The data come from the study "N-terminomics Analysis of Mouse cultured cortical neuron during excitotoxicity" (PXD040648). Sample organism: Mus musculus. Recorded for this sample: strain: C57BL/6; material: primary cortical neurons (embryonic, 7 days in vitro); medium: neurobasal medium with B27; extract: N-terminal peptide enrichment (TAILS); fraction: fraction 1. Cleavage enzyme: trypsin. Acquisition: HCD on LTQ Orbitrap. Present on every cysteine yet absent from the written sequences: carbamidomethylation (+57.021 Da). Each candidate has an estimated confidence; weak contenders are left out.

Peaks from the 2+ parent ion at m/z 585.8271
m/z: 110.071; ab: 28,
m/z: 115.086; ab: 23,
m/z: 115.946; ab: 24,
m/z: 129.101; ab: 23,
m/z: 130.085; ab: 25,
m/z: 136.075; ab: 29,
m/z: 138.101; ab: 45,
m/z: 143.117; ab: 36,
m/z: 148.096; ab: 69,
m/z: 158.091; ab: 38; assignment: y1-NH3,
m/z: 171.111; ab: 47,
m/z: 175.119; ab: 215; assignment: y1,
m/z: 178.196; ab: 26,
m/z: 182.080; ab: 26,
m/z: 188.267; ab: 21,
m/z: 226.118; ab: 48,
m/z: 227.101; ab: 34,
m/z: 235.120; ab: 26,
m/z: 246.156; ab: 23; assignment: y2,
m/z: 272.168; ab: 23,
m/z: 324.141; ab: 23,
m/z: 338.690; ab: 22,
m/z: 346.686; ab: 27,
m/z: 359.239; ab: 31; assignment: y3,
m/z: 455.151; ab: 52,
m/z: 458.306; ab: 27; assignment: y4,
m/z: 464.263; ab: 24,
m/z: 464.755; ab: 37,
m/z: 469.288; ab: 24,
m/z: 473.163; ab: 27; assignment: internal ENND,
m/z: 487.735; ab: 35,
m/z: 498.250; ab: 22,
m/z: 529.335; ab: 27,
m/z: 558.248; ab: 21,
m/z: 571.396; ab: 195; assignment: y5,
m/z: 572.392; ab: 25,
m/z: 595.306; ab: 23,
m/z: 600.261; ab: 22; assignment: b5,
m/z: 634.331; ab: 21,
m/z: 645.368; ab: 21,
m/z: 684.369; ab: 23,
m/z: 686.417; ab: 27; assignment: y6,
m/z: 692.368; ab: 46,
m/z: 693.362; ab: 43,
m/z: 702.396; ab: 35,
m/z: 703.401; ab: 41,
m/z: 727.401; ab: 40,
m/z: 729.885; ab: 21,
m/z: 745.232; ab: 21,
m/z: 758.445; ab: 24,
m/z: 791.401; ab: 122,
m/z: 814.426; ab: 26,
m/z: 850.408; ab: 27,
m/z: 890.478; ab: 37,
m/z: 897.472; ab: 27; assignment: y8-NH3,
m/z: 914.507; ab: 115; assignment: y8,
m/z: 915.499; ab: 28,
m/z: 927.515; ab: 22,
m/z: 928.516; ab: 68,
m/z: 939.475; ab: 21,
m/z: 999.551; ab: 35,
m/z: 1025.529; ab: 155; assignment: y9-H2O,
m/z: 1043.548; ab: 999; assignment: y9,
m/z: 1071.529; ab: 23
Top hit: [Dimethyl]-VENNDLVIAR, 90%
Mods: dimethylation on the N-terminus; Elemental formula: C50H87N15O17; Monoisotopic mass: 1169.6404 Da; Precursor mass error: -0.7 ppm; Measured neutral mass: 1169.640 Da